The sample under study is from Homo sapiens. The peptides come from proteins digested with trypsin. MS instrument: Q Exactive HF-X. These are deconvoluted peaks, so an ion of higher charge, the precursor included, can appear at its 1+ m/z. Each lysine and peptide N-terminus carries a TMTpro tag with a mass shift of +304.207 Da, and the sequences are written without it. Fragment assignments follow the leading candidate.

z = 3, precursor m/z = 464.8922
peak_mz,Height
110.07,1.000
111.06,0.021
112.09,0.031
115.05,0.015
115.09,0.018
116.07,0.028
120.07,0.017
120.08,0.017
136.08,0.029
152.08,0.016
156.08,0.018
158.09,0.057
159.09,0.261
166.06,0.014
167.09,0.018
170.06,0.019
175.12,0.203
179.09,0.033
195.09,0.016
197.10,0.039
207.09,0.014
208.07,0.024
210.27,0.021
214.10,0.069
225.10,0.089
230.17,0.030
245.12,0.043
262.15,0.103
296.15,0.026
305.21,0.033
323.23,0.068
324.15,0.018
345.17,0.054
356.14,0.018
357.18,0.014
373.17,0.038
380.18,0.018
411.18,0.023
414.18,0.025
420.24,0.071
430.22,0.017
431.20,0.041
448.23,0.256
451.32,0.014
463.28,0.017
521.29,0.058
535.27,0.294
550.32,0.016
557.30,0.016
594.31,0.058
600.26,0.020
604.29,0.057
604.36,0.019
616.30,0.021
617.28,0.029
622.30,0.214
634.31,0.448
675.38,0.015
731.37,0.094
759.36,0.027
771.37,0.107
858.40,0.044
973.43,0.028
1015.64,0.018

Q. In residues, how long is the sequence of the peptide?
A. Residues: 8.

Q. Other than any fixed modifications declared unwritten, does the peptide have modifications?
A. Modifications to report: none.

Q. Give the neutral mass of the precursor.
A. 1391.655 Da, found by subtracting 1.00728 from the m/z and multiplying the difference by 3.

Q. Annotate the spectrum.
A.
ion	m/z
y1 +R	175.12
y2 +S	262.15
y3 +W	448.23
y4 +W	634.31
y5 +H	771.37
y6 +S	858.40
y7 +D	973.43
b1 +D	420.24
b2 +D	535.27
b3 +S	622.30
b4 +H	759.36
b4 2+	380.18
y1-NH3	158.09
y2-NH3	245.12
y3-H2O	430.22
y3-NH3	431.20
y4-H2O	616.30
y4-NH3	617.28
b3-H2O	604.29
a3	594.31
a4	731.37
SH-CO internal	197.10
SH-H2O internal	207.09
SH internal	225.10
HW-CO internal	296.15
HW internal	324.15
WW-CO internal	345.17
WW internal	373.17
SHW internal	411.18
imm(H)	110.07
imm(R-NH3)	112.09
imm(W)	159.09
tag ion	305.21

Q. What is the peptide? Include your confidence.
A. DDSHWWSR
Posterior probability: 99%

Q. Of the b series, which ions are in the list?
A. b1, b2, b3 and b4.

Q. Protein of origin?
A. Mitochondrial inner membrane m-AAA protease component AFG3L2 (AFG3L2, Q9Y4W6), residues 123 to 130.

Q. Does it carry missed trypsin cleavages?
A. It has none.

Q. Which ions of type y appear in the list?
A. y1, y2, y3, y4, y5, y6 and y7.